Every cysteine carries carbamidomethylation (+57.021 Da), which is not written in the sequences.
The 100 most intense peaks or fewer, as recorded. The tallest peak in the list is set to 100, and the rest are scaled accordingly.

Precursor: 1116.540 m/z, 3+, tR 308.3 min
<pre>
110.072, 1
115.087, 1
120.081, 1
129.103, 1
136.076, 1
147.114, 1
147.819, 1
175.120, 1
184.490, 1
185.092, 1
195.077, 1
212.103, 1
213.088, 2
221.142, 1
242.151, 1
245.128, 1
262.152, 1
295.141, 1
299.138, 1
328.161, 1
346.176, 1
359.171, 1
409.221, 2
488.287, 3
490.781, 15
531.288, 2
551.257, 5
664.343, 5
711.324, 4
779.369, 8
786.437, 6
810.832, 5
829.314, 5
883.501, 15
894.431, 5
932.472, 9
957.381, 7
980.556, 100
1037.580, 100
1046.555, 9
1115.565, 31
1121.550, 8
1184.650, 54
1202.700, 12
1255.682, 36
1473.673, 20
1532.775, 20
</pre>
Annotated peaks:
y1 +R 175.120
y4 +ALE 488.287
y8 883.501
y9 +P 980.556
y9²⁺ 490.781
y10 +G 1037.580
y11 +F 1184.650
y12 +A 1255.682
b2-H2O 213.088
int. PN 212.103
int. LQ 242.151
int. PF 245.128
int. PNS 299.138
int. PFT 346.176
imm. F 120.081
imm. Y 136.076
First choice: ETLPFTCCYKPNSAFFEAFGPPGLQALER, 90%
Explained intensity: 66% | Bonds covered: 7 of 28 | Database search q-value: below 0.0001 | Order not fixed by the main ion series: E1-E17, P22-Q25, A26-E28

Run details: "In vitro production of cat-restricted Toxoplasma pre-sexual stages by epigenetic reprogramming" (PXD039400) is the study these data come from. Species listed for the study: Homo sapiens and Toxoplasma gondii RH. Experimental condition: strain: RH AP2XII-1 mAID / AP2XI-2 mAID; material: infected human foreskin fibroblast cells; genotype: AP2XII-1 and AP2XI-2 conditional double knockdown (auxin-inducible degron); treatment: indole-3-acetic acid (AP2 depletion); time: 48 h; medium: DMEM with 10% fetal bovine serum. Peptides were generated by digestion with trypsin. Spectrometer: Q Exactive HF.